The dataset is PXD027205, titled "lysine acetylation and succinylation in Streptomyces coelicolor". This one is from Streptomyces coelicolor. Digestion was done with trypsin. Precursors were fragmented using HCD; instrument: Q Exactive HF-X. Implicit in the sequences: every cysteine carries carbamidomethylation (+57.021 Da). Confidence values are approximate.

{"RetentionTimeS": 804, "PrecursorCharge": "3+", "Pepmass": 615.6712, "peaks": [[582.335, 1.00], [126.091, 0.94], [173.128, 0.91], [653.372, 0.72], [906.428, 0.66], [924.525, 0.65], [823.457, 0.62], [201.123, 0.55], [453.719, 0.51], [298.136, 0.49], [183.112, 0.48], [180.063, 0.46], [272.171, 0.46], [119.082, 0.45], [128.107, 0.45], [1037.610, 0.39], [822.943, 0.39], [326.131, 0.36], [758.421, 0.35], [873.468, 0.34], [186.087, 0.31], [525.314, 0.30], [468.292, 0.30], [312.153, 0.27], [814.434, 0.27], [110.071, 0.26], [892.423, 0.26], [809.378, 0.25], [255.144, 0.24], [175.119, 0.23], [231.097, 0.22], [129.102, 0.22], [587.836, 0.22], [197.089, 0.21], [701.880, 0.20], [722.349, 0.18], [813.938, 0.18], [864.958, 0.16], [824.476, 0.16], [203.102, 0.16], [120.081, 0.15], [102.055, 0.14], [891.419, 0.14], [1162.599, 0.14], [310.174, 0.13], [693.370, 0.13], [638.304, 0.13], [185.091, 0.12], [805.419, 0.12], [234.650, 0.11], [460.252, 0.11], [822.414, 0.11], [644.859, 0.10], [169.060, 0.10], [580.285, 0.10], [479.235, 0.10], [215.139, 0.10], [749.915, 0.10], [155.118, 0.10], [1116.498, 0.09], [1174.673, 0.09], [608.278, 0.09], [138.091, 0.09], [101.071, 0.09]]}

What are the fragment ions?
175.119 -> y1 +R; 272.171 -> y2 +P; 468.292 -> y4 +PV; 234.650 -> y4++; 525.314 -> y5 +G; 582.335 -> y6 +G; 653.372 -> y7 +A; 924.525 -> y9 +TK[+42.0106]; 1037.610 -> y10 +L; 1174.673 -> y11 +H; 587.836 -> y11++; 644.859 -> y12++ +N; 701.880 -> y13++ +N; 758.421 -> y14++ +L; 822.943 -> y15++ +E; 873.468 -> y16++ +T; 201.123 -> b2 +VT; 255.144 -> y2-NH3; 693.370 -> y13-NH3++; 749.915 -> y14-NH3++; 813.938 -> y15-H2O++; 814.434 -> y15-NH3++; 864.958 -> y16-NH3++; 183.112 -> b2-H2O; 312.153 -> b3-H2O; 173.128 -> a2; 186.087 -> int AGG; 203.102 -> int TE-CO; 215.139 -> int LT; 231.097 -> int TE; 479.235 -> int LNNH; 102.055 -> Imm-E; 110.071 -> Imm-H; 126.091 -> Imm-K(ac)-NH3

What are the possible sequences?
VTELNNHLTK[+42.0106]AGGPVPR - 99%

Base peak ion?
For m/z 582.335, the assignment is y6: the last 6 residues (GGPVPR), charge 1+.

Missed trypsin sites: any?
No, none.

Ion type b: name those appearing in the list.
b2.

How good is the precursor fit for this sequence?
By calculation the m/z is 615.6708, which means an error of +0.7 ppm.